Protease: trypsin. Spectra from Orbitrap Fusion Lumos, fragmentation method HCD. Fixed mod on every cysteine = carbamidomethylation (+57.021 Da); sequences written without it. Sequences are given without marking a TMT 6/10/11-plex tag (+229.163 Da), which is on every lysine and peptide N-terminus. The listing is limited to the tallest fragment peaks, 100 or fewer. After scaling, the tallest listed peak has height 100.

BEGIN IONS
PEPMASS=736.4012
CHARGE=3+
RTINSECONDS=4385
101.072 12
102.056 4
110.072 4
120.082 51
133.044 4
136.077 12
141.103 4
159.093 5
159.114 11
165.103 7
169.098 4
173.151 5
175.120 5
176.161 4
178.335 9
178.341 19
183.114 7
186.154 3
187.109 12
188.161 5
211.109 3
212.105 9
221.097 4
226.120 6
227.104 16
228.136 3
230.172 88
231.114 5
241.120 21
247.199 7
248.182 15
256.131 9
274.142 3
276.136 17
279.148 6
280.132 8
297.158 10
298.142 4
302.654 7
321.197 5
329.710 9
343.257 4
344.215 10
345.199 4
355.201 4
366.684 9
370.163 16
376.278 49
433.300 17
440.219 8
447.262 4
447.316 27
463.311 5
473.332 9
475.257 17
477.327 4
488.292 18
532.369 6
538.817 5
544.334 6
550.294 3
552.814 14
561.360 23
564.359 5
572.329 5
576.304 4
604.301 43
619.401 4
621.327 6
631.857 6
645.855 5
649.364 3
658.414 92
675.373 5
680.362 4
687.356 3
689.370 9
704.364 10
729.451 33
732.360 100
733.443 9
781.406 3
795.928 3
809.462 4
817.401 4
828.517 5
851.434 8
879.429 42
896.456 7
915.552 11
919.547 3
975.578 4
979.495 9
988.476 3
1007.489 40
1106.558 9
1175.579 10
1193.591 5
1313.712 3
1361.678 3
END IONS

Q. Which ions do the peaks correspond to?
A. imm Q 101.07 | imm E 102.06 | imm F 120.08 | int(AP-CO) 141.10 | int(VS-CO) 159.11 | int(AP) 169.10 | int(VS) 187.11 | int(PN) 212.11 | int(QV) 228.14 | tag ion 230.17 | int(SVS-H2O) 256.13 | int(SVS) 274.14 | int(QF) 276.14 | y4-NH3^2 321.20 | y4^2 329.71 | b1 344.22 | int(SVAP) 355.20 | y1 376.28 | a2 447.26 | y2 447.32 | b2 475.26 | y3-NH3 544.33 | y3 561.36 | a3 576.30 | b3 604.30 | y4 658.41 | a4 704.36 | y5 729.45 | b4 732.36 | y6 828.52 | a5 851.43 | b5 879.43 | y7 915.55 | a6 979.50 | b6 1007.49 | b7 1106.56 | b8-H2O 1175.58 | b8 1193.59 | b10-H2O 1361.68

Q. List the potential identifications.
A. NMEQFQVSVSVAPNAK
Match confidence: firm

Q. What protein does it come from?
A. Inter-alpha-trypsin inhibitor heavy chain H4 (ITIH4, Q14624, Homo sapiens), residues 124 to 139.

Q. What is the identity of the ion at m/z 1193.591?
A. That's b8 at m/z 1193.591, in other words the first 8 residues (NMEQFQVS), charge 1+.